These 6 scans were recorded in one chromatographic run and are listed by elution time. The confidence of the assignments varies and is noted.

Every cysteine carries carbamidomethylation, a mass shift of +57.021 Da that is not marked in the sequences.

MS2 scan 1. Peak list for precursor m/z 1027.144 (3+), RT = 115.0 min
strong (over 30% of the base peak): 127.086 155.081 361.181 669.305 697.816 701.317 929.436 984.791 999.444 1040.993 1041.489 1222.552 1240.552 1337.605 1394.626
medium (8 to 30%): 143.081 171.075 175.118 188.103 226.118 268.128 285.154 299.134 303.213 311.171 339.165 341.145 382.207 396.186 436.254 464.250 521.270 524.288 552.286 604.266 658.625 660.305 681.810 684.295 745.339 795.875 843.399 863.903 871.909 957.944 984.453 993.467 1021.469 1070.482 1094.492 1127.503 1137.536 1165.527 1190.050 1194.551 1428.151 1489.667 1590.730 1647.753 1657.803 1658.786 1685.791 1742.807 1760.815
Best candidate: AGPP(ox)GRP(ox)GNSGNAGPP(ox)GPVGPP(ox)GAP(ox)GQPGADGER
Probability correct: 70%
Fragment assignments: 175.118 (y1 +R) | 361.181 (y3 +GE) | 604.266 (y6 +GAD) | 701.317 (y7 +P) | 999.444 (y10 +P(ox)GQ) | 1070.482 (y11 +A) | 1127.503 (y12 +G) | 1240.552 (y13 +P(ox)) | 1337.605 (y14 +P) | 669.305 (y14++) | 1394.626 (y15 +G) | 697.816 (y15++) | 1590.730 (y17 +PV) | 795.875 (y17++) | 1647.753 (y18 +G) | 1760.815 (y19 +P(ox)) | 929.436 (y20++ +P) | 957.944 (y21++ +G) | 993.467 (y22++ +A) | 226.118 (b3 +AGP) | 339.165 (b4 +P(ox)) | 396.186 (b5 +G) | 552.286 (b6 +R) | 1094.492 (b12) | 1165.527 (b13 +A) | 1222.552 (b14 +G) | 660.305 (b15++ +P) | 1489.667 (b17 +P(ox)G) | 745.339 (b17++) | 1685.791 (b19 +PV) | 843.399 (b19++) | 1742.807 (b20 +G) | 871.909 (b20++) | 1040.993 (b24++) | 1190.050 (b27++ +P(ox)GQ) | 684.295 (y7-NH3) | 984.453 (y22-H2O++) | 1041.489 (y23-H2O++) | 311.171 (a4) | 524.288 (a6) | 1137.536 (a13) | 1194.551 (a14) | 1657.803 (a19) | 1021.469 (parent-NH3+++) | 127.086 (GP-CO internal) | 143.081 (P(ox)G-CO internal) | 155.081 (GP internal) | 171.075 (P(ox)G internal) | 268.128 (GPP(ox) internal) | 299.134 (P(ox)GQ internal) | 341.145 (PGAD internal) | 464.250 (PP(ox)GPV internal) | 521.270 (PP(ox)GPVG internal)

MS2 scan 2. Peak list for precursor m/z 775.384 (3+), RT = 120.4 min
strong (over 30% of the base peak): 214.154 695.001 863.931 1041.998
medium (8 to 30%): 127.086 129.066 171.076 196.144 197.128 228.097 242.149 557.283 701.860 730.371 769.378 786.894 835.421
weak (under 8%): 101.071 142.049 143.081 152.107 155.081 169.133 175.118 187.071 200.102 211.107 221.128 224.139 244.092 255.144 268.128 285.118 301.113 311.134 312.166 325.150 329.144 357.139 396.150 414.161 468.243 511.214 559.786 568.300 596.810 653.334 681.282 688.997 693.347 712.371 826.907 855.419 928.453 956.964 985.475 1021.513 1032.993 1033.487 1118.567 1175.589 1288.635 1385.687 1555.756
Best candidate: QIP(ox)GGEGPP(ox)GPP(ox)GPP(ox)GRP(ox)GNVGPR
Probability correct: 75%
Fragment assignments: 175.118 (y1 +R) | 712.371 (y7) | 568.300 (y11++) | 596.810 (y12++ +G) | 653.334 (y13++ +P(ox)) | 701.860 (y14++ +P) | 730.371 (y15++ +G) | 786.894 (y16++ +P(ox)) | 835.421 (y17++ +P) | 863.931 (y18++ +G) | 928.453 (y19++ +E) | 956.964 (y20++ +G) | 985.475 (y21++ +G) | 1041.998 (y22++ +P(ox)) | 695.001 (y22+++) | 242.149 (b2 +QI) | 255.144 (y2-NH3) | 312.166 (y3-NH3) | 1021.513 (y10-NH3) | 1118.567 (y11-NH3) | 559.786 (y11-NH3++) | 1175.589 (y12-NH3) | 1288.635 (y13-NH3) | 1385.687 (y14-NH3) | 693.347 (y14-NH3++) | 1555.756 (y16-NH3) | 826.907 (y17-NH3++) | 855.419 (y18-NH3++) | 1032.993 (y22-H2O++) | 1033.487 (y22-NH3++) | 224.139 (b2-H2O) | 101.071 (a1) | 214.154 (a2) | 769.378 (parent-H2O+++) | 127.086 (GP-CO internal) | 143.081 (P(ox)G-CO internal) | 155.081 (GP internal) | 171.076 (P(ox)G internal) | 187.071 (GE internal) | 211.107 (PP(ox) internal) | 228.097 (P(ox)GG internal) | 244.092 (GGE internal) | 268.128 (GPP(ox) internal) | 285.118 (P(ox)GN internal) | 301.113 (GGEG internal) | 325.150 (GPP(ox)G internal) | 357.139 (P(ox)GGE internal) | 414.161 (P(ox)GGEG internal) | 511.214 (P(ox)GGEGP internal)

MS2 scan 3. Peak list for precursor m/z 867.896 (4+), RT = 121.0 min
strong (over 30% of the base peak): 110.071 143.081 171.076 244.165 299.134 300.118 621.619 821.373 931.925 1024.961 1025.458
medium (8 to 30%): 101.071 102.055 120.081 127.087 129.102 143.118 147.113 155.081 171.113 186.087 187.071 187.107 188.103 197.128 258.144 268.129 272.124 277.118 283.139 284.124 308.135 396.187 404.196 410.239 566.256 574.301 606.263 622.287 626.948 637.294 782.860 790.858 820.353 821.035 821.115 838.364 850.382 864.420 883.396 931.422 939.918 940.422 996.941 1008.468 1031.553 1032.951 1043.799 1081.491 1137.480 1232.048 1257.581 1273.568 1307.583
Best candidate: GLP(ox)GPP(ox)GQQGSP(ox)GEIGEPGQP(ox)GHP(ox)GQSGEQGICPK
Probability correct: 25%
Fragment assignments: 147.113 (y1 +K) | 244.165 (y2 +P) | 404.196 (y3 +C) | 574.301 (y5 +GI) | 637.294 (y12++) | 790.858 (y15++ +P(ox)GH) | 883.396 (y17++ +GQ) | 931.925 (y18++ +P) | 621.619 (y18+++) | 1024.961 (y20++ +GE) | 1081.491 (y21++ +I) | 821.035 (y24+++ +P(ox)GE) | 171.113 (b2 +GL) | 864.420 (b9) | 1008.468 (b11 +GS) | 1307.583 (b14 +P(ox)GE) | 129.102 (y1-H2O) | 143.118 (a2) | 268.129 (P(ox)GP internal) | 283.139 (PGQ internal) | 284.124 (GEP internal) | 299.134 (P(ox)GQ internal) | 300.118 (P(ox)GE internal) | 308.135 (P(ox)GH internal) | 396.187 (PP(ox)GQ internal) | 566.256 (P(ox)GPP(ox)GQ internal) | 606.263 (P(ox)GHP(ox)GQ internal) | 101.071 (imm. Q) | 102.055 (imm. E) | 110.071 (imm. H) | 821.373 (y24+++ isotope) | 1025.458 (y20++ isotope)

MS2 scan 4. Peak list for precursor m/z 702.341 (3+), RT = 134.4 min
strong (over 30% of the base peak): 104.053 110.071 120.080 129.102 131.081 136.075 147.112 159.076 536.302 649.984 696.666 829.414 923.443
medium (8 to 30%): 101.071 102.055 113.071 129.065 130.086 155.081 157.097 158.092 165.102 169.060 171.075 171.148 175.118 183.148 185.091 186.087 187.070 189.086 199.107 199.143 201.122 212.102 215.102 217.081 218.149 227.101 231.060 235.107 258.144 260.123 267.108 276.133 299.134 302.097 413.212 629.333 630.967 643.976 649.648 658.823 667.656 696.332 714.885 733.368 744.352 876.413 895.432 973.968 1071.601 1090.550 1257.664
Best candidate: SATGMDDAVGEPLKN(deam)GELTAK
Probability correct: 80%
Fragment assignments: 147.112 (y1 +K) | 218.149 (y2 +A) | 733.368 (y7) | 1071.601 (y10 +PLK) | 536.302 (y10++) | 1257.664 (y12 +GE) | 629.333 (y12++) | 829.414 (y16++) | 923.443 (y18++ +GM) | 973.968 (y19++ +T) | 649.648 (y19+++) | 159.076 (b2 +SA) | 260.123 (b3 +T) | 129.102 (y1-H2O) | 130.086 (y1-NH3) | 201.122 (y2-NH3) | 299.134 (b4-H2O) | 131.081 (a2) | 696.332 (parent-H2O+++) | 696.666 (parent-NH3+++) | 157.097 (VG internal) | 187.070 (DA internal) | 199.107 (EP-CO internal) | 227.101 (EP internal) | 231.060 (DD internal) | 302.097 (DDA internal) | 102.055 (imm. E) | 104.053 (imm. M) | 649.984 (y19+++ isotope)

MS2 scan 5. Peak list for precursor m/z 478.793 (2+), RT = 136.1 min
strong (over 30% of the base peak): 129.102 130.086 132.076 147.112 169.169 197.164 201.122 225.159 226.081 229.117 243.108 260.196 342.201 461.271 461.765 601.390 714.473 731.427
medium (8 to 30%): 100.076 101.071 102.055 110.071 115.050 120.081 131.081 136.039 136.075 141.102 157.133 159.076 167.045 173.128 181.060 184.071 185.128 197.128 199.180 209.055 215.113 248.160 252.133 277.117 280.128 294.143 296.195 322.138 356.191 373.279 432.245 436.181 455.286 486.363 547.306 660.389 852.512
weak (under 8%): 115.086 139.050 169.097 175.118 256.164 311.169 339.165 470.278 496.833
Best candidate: NQIDILLK
Probability correct: 99%
Backbone bonds with an ion: 6 of 7 | Protein match: Uncharacterized protein (Bm630, A0A4E9EXP0) | Order not fixed by the main ion series: N1-Q2
Fragment assignments: 147.112 (y1 +K) | 260.196 (y2 +L) | 373.279 (y3 +L) | 486.363 (y4 +I) | 601.390 (y5 +D) | 714.473 (y6 +I) | 243.108 (b2 +NQ) | 356.191 (b3 +I) | 129.102 (y1-H2O) | 130.086 (y1-NH3) | 226.081 (b2-NH3) | 339.165 (b3-NH3) | 215.113 (a2) | 470.278 (parent-NH3++) | 342.201 (IDI internal) | 455.286 (IDIL internal) | 101.071 (imm. Q)

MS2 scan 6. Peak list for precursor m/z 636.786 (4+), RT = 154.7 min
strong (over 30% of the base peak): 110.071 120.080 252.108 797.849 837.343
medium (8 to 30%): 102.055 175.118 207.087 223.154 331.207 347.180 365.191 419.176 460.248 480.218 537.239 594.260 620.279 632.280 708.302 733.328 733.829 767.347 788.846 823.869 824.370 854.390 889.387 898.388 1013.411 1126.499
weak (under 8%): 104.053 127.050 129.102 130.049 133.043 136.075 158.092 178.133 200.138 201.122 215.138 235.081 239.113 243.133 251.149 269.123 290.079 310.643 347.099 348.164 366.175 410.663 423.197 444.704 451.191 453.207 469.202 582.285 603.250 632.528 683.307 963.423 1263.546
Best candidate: HNLN(deam)GGNELETTHIDMFCEGVR
Probability correct: 98%
Backbone bonds with an ion: 18 of 21 | Order not fixed by the main ion series: H1-N2, G20-V21
Fragment assignments: 175.118 (y1 +R) | 331.207 (y3 +GV) | 460.248 (y4 +E) | 620.279 (y5 +C) | 310.643 (y5++) | 767.347 (y6 +F) | 898.388 (y7 +M) | 1013.411 (y8 +D) | 1126.499 (y9 +I) | 1263.546 (y10 +H) | 632.280 (y10++) | 733.328 (y12++ +TT) | 797.849 (y13++ +E) | 854.390 (y14++ +L) | 252.108 (b2 +HN) | 365.191 (b3 +L) | 480.218 (b4 +N(deam)) | 537.239 (b5 +G) | 269.123 (b5++) | 594.260 (b6 +G) | 708.302 (b7 +N) | 837.343 (b8 +E) | 419.176 (b8++) | 823.869 (b15++) | 889.387 (b16++ +M) | 158.092 (y1-NH3) | 603.250 (y5-NH3) | 788.846 (y13-H2O++) | 235.081 (b2-NH3) | 347.180 (b3-H2O) | 348.164 (b3-NH3) | 410.663 (b8-NH3++) | 632.528 (parent-NH3++++) | 215.138 (EL-CO internal) | 223.154 (HI-CO internal) | 239.113 (TH internal) | 243.133 (EL internal) | 251.149 (HI internal) | 290.079 (CE internal) | 347.099 (CEG internal) | 366.175 (HID internal) | 469.202 (ETTH internal) | 102.055 (imm. E) | 104.053 (imm. M) | 110.071 (imm. H) | 120.080 (imm. F) | 133.043 (imm. C(cam)) | 733.829 (y12++ isotope) | 824.370 (b15++ isotope)

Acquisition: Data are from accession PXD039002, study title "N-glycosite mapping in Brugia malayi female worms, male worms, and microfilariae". Derived from Brugia malayi. The proteins underwent trypsin digestion. Instrument of acquisition: Q Exactive.